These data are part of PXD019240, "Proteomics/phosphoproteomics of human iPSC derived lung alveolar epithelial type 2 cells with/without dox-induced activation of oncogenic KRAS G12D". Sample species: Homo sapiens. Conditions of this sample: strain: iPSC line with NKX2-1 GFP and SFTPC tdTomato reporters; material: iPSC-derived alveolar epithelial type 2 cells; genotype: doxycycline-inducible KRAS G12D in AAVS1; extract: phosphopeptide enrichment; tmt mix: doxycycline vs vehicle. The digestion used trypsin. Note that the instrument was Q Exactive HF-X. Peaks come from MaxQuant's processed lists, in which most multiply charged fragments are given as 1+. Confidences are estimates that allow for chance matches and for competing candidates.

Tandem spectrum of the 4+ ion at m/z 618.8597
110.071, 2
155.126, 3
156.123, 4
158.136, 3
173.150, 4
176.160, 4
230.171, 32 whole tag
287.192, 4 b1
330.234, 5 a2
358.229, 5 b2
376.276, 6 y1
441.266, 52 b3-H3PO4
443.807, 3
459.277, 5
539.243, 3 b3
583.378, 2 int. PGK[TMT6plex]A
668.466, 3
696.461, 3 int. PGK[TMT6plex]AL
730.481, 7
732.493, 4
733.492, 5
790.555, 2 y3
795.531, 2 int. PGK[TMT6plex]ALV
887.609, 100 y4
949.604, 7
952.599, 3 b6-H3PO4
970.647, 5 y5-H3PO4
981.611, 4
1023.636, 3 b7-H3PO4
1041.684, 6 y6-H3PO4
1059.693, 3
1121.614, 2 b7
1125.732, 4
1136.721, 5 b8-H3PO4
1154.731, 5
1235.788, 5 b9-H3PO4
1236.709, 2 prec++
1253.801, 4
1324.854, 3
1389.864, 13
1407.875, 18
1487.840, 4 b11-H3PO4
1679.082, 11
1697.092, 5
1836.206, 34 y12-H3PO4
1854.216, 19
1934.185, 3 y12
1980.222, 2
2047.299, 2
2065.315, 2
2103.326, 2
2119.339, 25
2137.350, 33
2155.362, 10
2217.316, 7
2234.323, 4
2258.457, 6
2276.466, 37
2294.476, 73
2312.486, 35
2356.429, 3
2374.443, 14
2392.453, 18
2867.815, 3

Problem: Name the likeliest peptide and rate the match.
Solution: [TMT6plex]-GAT[Phospho]PGK[TMT6plex]ALVAT[Phospho]PGK[TMT6plex]K[TMT6plex]
Confidence: 99%

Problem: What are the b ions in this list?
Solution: b1, b2, b3 and b7.